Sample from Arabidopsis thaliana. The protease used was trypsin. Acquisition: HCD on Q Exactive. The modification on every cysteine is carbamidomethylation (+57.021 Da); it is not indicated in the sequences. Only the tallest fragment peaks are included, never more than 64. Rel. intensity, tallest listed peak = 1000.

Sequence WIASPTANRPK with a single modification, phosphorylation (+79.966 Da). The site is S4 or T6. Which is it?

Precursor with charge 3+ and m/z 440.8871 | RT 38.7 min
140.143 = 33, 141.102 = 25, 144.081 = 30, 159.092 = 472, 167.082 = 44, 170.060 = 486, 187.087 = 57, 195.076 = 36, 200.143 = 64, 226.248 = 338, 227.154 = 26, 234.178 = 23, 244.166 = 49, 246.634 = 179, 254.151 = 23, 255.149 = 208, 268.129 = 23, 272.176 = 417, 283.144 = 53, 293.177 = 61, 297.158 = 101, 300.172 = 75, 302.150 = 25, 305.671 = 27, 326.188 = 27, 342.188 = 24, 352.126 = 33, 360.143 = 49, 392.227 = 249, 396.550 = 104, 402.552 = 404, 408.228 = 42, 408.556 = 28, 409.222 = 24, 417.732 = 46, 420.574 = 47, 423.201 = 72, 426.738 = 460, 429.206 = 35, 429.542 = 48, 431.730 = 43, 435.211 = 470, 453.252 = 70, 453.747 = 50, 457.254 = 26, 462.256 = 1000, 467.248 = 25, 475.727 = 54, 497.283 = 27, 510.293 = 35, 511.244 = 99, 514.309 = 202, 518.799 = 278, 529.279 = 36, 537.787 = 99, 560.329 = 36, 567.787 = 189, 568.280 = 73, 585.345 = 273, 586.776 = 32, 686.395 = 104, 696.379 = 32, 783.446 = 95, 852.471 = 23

With the modification on S4 there is a fit to y7++ at 392.227, y6 at 686.395 and y7 at 783.446; with it on T6 there is not. The peptide is WIAS(+79.97)PTANRPK; the site is S4.

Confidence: 0.99
Peak annotations: 244.166: y2 | 514.309: y4 | 585.345: y5 | 293.177: y5++ | 686.395: y6 | 783.446: y7 | 392.227: y7++ | 475.727: y8++ | 511.244: y9++ | 567.787: y10++ | 300.172: b2 | 497.283: y4-NH3 | 852.471: y8-H3PO4 | 426.738: y8-H3PO4++ | 462.256: y9-H3PO4++ | 518.799: y10-H3PO4++ | 272.176: a2 | 408.228: prec-H3PO4+++ | 435.211: prec-NH3+++ | 342.188: ANR internal | 352.126: IAS(+79.97) internal | 159.092: Imm-W